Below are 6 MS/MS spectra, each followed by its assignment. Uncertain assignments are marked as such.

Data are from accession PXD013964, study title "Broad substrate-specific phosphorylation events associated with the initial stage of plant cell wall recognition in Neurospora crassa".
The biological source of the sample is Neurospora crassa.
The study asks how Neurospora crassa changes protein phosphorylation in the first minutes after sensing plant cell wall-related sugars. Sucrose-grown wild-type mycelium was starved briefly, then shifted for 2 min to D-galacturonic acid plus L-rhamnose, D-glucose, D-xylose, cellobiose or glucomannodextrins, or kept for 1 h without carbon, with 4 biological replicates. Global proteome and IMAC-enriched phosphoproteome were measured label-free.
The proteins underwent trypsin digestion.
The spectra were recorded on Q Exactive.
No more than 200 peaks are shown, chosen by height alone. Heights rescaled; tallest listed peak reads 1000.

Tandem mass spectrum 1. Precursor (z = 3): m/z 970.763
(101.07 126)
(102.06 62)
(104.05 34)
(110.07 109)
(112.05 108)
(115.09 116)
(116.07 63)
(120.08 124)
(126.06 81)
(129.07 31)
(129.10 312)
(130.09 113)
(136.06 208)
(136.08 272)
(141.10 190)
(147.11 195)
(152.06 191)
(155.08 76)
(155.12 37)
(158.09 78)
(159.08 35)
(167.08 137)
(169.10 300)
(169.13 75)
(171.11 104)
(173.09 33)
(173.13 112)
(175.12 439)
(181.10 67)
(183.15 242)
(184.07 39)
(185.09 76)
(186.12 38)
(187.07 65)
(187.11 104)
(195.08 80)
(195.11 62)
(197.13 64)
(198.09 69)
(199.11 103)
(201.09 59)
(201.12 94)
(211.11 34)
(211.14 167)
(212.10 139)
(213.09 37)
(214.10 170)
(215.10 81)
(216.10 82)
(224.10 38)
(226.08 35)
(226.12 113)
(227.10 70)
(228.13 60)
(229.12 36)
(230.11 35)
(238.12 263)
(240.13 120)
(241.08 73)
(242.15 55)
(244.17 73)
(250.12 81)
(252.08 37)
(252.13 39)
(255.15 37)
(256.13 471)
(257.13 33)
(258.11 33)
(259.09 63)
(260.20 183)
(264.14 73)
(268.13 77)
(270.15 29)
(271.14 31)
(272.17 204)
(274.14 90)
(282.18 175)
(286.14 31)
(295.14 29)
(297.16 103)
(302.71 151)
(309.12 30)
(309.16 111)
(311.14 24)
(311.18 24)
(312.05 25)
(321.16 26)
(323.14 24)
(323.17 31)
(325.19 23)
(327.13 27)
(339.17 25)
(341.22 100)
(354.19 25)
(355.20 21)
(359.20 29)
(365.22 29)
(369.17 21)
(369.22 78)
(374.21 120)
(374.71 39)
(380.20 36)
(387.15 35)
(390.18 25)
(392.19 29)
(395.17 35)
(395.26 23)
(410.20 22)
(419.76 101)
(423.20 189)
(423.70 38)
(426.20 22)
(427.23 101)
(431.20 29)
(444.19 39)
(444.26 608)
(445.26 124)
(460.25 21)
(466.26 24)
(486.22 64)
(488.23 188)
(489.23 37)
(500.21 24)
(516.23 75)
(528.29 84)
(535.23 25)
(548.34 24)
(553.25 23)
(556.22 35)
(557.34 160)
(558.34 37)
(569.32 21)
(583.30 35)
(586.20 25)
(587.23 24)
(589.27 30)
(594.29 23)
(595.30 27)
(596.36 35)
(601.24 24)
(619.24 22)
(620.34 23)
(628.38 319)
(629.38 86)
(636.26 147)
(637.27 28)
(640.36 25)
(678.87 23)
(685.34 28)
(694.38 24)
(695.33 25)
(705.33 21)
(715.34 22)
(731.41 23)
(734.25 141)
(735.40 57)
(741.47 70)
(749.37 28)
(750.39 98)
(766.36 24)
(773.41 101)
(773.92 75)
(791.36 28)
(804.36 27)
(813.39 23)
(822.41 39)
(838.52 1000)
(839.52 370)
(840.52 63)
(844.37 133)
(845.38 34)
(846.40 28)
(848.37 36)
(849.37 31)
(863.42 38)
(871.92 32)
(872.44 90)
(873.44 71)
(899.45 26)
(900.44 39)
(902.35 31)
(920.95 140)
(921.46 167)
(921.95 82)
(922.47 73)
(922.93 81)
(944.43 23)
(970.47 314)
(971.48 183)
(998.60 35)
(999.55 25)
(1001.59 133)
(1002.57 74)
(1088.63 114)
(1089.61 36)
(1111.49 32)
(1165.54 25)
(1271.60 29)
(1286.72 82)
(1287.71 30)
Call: VSSIPNS[+79.9663]NSAT[+79.9663]PAAS[+79.9663]PTSYPIALPATR - 0.35 / VSSIPNSNS[+79.9663]AT[+79.9663]PAAS[+79.9663]PTSYPIALPATR - 0.30 / VSSIPNS[+79.9663]NS[+79.9663]ATPAAS[+79.9663]PTSYPIALPATR - 0.05
The site of the modification is ambiguous.
Observed mass: 2909.267 Da
Interpreted peaks (best match): 175.12 is y1; 444.26 is y4; 557.34 is y5; 628.38 is y6; 741.47 is y7; 838.52 is y8; 419.76 is y8^2; 1001.59 is y9; 1286.72 is y12; 187.11 is b2; 274.14 is b3; 158.09 is y1-NH3; 427.23 is y4-NH3; 169.10 is b2-H2O; 256.13 is b3-H2O; 369.22 is b4-H2O; 466.26 is b5-H2O; 240.13 is internal PAA; 252.13 is internal PAT-H2O; 268.13 is internal PTS-H2O; 270.15 is internal PAT; 282.18 is internal PIA; 286.14 is internal PTS; 325.19 is internal IPN; 395.26 is internal PIAL; 136.08 is Imm-Y; 257.13 is b3-H2O M+1; 445.26 is y4 M+1; 558.34 is y5 M+1; 629.38 is y6 M+1; 839.52 is y8 M+1; 840.52 is y8 M+2; 1287.71 is y12 M+1

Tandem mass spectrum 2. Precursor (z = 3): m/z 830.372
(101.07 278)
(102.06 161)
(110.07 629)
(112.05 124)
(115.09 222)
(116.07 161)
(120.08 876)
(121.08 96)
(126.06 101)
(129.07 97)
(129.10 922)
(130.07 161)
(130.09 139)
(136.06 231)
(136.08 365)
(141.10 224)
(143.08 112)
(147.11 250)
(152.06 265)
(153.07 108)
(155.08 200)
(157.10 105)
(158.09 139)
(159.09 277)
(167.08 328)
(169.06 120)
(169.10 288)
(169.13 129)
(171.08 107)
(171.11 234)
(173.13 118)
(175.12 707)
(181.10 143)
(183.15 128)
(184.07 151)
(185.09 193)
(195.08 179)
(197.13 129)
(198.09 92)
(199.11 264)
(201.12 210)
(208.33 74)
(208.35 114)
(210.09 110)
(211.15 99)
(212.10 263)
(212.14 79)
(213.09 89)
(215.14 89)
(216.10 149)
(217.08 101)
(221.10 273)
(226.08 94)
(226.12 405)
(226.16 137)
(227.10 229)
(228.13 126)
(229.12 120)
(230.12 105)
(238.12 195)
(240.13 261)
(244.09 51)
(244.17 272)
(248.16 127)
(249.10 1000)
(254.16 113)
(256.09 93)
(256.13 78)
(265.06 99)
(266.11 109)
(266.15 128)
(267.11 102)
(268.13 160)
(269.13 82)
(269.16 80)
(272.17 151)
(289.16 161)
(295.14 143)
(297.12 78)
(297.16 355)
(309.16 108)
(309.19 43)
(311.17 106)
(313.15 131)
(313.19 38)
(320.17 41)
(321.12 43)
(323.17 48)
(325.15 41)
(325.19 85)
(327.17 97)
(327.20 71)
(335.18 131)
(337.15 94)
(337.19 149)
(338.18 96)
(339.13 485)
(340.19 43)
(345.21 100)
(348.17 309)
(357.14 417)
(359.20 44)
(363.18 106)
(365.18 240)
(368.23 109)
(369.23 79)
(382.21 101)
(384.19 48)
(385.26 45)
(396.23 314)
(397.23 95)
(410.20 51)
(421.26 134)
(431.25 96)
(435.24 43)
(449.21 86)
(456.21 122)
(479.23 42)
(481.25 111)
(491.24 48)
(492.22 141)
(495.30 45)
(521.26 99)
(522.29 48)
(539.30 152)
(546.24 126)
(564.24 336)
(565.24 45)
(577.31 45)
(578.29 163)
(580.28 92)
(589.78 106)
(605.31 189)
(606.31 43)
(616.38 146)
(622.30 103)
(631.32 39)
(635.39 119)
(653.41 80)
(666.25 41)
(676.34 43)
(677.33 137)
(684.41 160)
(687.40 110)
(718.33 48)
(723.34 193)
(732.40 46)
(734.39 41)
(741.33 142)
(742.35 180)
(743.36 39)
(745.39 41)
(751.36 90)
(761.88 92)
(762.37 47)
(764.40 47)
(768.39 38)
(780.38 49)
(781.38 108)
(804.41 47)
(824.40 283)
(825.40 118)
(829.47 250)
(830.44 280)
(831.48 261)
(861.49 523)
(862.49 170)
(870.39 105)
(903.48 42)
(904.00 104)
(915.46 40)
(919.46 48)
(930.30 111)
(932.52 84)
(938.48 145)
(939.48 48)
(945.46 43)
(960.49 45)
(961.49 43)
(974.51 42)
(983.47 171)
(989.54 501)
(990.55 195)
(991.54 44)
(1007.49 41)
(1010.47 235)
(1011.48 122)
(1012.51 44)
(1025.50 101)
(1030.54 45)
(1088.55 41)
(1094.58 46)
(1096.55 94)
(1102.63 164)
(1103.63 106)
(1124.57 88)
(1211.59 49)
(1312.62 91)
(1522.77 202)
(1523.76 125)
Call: NKGPAAPSEMQSS[+79.9663]IWTTTTMGGR via the M+1 peak - 0.40 / NKGPAAPSEMQS[+79.9663]SIWTTTTMGGR via the M+1 peak - 0.20
The site of the modification is ambiguous.
Observed mass: 2488.094 Da (M+1 peak)
Interpreted peaks (best match): 175.12 is y1; 289.16 is y3; 521.26 is y5; 622.30 is y6; 723.34 is y7; 824.40 is y8; 1010.47 is y9; 539.30 is b6; 983.47 is b10; 158.09 is y1-NH3; 226.12 is b2-NH3; 272.17 is a3; 101.07 is Imm-Q; 102.06 is Imm-E; 159.09 is Imm-W; 825.40 is y8 M+1; 1011.48 is y9 M+1

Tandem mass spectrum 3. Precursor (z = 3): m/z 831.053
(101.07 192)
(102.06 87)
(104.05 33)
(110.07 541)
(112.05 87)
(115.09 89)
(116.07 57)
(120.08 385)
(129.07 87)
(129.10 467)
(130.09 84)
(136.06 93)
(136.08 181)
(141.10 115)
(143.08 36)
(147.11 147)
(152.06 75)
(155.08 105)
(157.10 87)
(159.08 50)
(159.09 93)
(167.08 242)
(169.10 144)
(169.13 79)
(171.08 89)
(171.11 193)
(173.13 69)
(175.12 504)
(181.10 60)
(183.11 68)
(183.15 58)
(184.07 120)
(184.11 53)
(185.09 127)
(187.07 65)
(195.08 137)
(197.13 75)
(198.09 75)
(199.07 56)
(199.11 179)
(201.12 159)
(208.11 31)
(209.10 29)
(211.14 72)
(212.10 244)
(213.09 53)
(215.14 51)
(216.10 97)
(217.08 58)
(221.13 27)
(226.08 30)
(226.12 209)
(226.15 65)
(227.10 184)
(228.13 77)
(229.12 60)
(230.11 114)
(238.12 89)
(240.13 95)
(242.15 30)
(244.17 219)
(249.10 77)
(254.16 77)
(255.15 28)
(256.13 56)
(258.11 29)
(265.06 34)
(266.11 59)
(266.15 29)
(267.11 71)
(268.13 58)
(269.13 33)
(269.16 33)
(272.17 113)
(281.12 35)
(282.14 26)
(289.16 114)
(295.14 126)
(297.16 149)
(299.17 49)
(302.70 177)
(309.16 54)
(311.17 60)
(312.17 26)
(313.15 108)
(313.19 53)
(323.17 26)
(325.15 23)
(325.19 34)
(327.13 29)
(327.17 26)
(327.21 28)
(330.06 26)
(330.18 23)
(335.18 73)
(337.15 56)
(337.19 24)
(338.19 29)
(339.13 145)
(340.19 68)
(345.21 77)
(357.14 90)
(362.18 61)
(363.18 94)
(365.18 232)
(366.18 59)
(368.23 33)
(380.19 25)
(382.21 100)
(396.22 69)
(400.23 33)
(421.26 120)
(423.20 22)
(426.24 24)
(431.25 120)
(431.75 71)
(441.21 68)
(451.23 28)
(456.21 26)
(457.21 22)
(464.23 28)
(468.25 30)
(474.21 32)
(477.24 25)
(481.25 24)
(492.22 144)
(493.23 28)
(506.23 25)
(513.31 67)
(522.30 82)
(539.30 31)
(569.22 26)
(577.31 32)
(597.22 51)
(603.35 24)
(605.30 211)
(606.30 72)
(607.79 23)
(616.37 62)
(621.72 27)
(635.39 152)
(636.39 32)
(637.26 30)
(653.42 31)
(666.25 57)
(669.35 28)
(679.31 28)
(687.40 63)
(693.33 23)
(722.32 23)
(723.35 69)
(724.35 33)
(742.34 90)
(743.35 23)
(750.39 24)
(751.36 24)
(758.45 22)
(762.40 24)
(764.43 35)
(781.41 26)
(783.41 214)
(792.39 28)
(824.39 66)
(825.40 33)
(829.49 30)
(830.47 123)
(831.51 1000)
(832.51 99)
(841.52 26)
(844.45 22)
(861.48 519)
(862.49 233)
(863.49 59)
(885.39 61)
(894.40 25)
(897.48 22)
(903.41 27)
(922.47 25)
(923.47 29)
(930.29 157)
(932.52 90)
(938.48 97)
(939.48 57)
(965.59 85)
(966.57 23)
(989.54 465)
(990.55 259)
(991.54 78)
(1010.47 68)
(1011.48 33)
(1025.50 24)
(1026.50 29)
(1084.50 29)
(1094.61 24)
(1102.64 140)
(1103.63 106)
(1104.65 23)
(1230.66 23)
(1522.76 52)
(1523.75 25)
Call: GDSEAHS[+79.9663]PSPNTQLGAPEITFVR via the M+1 peak - 0.50 / GDSEAHSPS[+79.9663]PNTQLGAPEITFVR via the M+1 peak - 0.20 / GDS[+79.9663]EAHSPSPNTQLGAPEITFVR via the M+1 peak - 0.15
The site of the modification is ambiguous.
Observed mass: 2490.137 Da (M+1 peak)
Interpreted peaks (best match): 175.12 is y1; 421.26 is y3; 522.30 is y4; 635.39 is y5; 764.43 is y6; 861.48 is y7; 431.25 is y7^2; 932.52 is y8; 989.54 is y9; 1102.64 is y10; 597.22 is b6; 844.45 is y7-NH3; 666.25 is b7-H3PO4; 930.29 is b9-H2O; 621.72 is b12-H2O^2; 226.12 is internal GAP; 242.15 is internal LGA; 282.14 is internal PSP; 295.14 is internal PNT-H2O; 299.17 is internal QLG; 313.15 is internal PNT; 340.19 is internal PEI; 441.21 is internal PNTQ; 101.07 is Imm-Q; 102.06 is Imm-E; 110.07 is Imm-H; 120.08 is Imm-F; 636.39 is y5 M+1; 862.49 is y7 M+1; 863.49 is y7 M+2; 990.55 is y9 M+1

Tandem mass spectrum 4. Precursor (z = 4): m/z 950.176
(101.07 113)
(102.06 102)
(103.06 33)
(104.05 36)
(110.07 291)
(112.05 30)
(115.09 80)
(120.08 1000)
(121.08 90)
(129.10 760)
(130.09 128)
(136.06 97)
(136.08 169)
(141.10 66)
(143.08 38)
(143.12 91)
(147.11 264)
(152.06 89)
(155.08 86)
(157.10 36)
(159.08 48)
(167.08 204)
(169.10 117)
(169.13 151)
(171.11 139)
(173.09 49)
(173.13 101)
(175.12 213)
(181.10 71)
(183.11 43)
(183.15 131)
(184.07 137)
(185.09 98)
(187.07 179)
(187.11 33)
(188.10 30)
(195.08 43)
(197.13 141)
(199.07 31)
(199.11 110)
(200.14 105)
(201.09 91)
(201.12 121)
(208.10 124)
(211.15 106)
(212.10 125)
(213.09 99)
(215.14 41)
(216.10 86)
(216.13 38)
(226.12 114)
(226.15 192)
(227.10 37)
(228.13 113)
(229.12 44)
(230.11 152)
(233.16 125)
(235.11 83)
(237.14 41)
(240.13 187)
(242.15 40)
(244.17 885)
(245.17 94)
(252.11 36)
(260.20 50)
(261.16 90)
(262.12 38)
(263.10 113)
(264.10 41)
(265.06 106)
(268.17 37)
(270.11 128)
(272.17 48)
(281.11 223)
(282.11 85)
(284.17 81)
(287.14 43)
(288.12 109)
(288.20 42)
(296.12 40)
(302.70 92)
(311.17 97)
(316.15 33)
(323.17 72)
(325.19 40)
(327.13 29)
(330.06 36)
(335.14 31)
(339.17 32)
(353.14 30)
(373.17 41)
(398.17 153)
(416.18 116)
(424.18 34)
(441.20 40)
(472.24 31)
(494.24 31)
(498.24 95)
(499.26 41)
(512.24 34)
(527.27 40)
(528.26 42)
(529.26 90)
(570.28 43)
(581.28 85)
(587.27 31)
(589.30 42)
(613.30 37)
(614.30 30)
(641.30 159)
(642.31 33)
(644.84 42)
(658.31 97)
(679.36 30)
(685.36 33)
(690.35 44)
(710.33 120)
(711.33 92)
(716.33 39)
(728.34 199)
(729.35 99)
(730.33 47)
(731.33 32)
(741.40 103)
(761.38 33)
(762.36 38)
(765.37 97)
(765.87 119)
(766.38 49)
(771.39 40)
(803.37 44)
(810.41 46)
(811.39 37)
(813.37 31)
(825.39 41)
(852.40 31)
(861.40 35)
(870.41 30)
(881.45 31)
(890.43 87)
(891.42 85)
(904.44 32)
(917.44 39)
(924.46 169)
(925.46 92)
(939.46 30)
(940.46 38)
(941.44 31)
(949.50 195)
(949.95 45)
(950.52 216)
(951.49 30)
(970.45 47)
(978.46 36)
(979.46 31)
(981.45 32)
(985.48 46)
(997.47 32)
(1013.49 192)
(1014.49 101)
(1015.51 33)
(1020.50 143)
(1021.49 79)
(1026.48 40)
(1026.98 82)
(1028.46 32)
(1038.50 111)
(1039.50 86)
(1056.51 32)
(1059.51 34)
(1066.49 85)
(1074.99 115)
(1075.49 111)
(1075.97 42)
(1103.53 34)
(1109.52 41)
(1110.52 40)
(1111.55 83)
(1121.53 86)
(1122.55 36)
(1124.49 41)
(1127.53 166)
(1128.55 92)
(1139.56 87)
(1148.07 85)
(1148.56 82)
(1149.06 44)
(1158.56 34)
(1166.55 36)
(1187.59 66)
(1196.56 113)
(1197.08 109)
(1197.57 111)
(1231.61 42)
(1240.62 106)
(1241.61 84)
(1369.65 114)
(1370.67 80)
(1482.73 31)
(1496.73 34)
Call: IFEHNSPVNTPS[+79.9663]PSAATEEISKNDLES[+79.9663]PERDPK via the M+2 peak - 0.60 / IFEHNSPVNTPS[+79.9663]PSAATEEIS[+79.9663]KNDLESPERDPK via the M+2 peak - 0.10 / IFEHNSPVNTPS[+79.9663]PSAAT[+79.9663]EEISKNDLESPERDPK via the M+2 peak - 0.10
The site of the modification is ambiguous.
Observed mass: 3796.675 Da (M+2 peak)
Interpreted peaks (best match): 147.11 is y1; 244.17 is y2; 741.40 is y6; 261.16 is b2; 527.27 is b4; 728.34 is b6; 825.39 is b7; 924.46 is b8; 1038.50 is b9; 1139.56 is b10; 570.28 is b10^2; 129.10 is y1-H2O; 130.09 is y1-NH3; 226.15 is y2-H2O; 810.41 is y7-H3PO4; 939.46 is y8-H3PO4; 1496.73 is y13-H3PO4; 1148.07 is y21-H3PO4^2; 710.33 is b6-H2O; 1020.50 is b9-H2O; 1121.53 is b10-H2O; 233.16 is a2; 212.10 is internal SAA-H2O; 230.11 is internal SAA; 311.17 is internal PVN; 373.17 is internal AATE; 102.06 is Imm-E; 110.07 is Imm-H; 120.08 is Imm-F; 121.08 is Imm-F M+1; 245.17 is y2 M+1; 528.26 is b4 M+1; 529.26 is b4 M+2; 711.33 is b6-H2O M+1; 925.46 is b8 M+1; 940.46 is y8-H3PO4 M+1; 1039.50 is b9 M+1

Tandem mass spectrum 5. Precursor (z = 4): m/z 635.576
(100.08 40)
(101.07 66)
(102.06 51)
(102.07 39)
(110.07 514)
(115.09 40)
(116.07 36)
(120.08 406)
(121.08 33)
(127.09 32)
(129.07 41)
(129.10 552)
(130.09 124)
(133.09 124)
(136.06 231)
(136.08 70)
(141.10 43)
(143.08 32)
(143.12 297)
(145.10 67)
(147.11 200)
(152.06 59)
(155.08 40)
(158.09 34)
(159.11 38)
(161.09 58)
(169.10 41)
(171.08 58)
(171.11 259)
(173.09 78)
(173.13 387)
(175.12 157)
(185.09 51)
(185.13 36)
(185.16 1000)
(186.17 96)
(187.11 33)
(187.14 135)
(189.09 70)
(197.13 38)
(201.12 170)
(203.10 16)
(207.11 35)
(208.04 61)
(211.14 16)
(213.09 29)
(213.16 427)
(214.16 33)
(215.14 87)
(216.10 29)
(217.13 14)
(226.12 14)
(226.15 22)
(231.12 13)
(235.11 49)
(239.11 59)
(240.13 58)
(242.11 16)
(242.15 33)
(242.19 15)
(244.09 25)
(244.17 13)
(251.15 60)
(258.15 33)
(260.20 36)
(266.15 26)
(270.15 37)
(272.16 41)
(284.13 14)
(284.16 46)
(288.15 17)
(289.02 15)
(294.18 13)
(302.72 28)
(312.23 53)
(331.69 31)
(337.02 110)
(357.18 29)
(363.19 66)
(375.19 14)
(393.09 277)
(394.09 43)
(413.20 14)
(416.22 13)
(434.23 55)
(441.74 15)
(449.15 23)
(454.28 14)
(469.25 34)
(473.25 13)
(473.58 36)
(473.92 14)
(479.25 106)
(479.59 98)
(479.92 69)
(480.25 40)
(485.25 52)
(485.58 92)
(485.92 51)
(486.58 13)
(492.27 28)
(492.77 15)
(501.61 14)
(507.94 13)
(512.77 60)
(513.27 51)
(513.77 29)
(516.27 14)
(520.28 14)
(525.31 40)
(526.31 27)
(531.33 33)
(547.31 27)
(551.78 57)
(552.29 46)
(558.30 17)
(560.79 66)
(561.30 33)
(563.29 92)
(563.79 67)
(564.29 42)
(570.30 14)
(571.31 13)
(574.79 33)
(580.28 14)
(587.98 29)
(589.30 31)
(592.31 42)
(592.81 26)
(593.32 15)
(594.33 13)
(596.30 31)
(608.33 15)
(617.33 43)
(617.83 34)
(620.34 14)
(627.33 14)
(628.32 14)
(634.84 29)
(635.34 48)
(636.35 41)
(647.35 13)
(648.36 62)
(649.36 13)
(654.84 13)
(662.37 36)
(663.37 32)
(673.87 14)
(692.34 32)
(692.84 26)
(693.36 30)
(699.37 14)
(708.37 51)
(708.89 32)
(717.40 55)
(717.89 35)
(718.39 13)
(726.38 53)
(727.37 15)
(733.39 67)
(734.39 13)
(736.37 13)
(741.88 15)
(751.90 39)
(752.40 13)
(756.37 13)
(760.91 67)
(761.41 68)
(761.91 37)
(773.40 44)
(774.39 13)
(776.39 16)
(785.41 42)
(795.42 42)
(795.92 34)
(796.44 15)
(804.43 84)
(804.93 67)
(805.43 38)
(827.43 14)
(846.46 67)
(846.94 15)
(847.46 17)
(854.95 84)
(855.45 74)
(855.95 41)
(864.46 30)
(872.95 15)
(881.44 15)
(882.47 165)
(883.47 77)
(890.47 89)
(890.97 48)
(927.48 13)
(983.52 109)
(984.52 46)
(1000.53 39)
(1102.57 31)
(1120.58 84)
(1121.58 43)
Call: no reliable match
Observed mass: 2538.275 Da

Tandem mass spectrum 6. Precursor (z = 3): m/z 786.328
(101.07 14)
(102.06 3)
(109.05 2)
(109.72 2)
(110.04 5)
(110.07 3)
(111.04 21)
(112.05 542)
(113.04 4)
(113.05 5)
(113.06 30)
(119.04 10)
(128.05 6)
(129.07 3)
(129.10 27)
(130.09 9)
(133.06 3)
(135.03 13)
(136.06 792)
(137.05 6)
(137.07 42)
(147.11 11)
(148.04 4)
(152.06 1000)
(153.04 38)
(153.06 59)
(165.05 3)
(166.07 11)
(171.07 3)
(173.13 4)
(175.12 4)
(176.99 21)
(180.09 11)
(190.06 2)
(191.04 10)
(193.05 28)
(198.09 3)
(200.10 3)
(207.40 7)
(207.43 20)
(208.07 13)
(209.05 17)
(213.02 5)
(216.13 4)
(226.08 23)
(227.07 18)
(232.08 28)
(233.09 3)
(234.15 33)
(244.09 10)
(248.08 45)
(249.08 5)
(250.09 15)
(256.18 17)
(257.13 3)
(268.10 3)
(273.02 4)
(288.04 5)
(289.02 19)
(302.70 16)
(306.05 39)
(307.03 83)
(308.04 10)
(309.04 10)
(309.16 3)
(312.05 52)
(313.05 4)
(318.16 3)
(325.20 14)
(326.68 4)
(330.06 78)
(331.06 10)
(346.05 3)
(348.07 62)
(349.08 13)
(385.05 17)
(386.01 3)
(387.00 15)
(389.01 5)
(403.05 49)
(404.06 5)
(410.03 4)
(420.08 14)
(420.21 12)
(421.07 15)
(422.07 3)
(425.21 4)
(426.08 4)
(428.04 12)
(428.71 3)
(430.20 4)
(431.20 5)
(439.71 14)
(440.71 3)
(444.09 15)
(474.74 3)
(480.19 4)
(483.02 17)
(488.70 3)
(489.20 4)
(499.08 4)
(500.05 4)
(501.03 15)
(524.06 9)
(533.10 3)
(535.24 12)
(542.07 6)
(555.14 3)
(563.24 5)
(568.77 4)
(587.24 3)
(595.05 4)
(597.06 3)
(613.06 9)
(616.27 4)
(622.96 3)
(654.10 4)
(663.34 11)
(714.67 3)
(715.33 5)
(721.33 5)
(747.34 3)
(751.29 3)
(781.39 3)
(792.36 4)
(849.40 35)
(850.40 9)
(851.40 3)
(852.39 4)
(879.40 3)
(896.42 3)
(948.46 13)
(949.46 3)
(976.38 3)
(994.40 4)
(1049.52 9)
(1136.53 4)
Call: RVS[+79.9663]GTSTQDQS[+79.9663]TVGEKDGESK via the M+1 peak - 0.20 / RVS[+79.9663]GTSTQDQST[+79.9663]VGEKDGESK via the M+1 peak - 0.15 / RVS[+79.9663]GTS[+79.9663]TQDQSTVGEKDGESK via the M+1 peak - 0.10 / RVS[+79.9663]GTST[+79.9663]QDQSTVGEKDGESK via the M+1 peak - 0.05
The site of the modification is ambiguous.
Observed mass: 2355.962 Da (M+1 peak)
Interpreted peaks (best match): 147.11 is y1; 234.15 is y2; 420.21 is y4; 535.24 is y5; 663.34 is y6; 849.40 is y8; 425.21 is y8^2; 948.46 is y9; 474.74 is y9^2; 1049.52 is y10; 256.18 is b2; 129.10 is y1-H2O; 130.09 is y1-NH3; 216.13 is y2-H2O; 325.20 is b3-H3PO4; 563.24 is b5-H2O; 994.40 is b9-H2O; 101.07 is Imm-Q; 102.06 is Imm-E; 850.40 is y8 M+1; 851.40 is y8 M+2; 949.46 is y9 M+1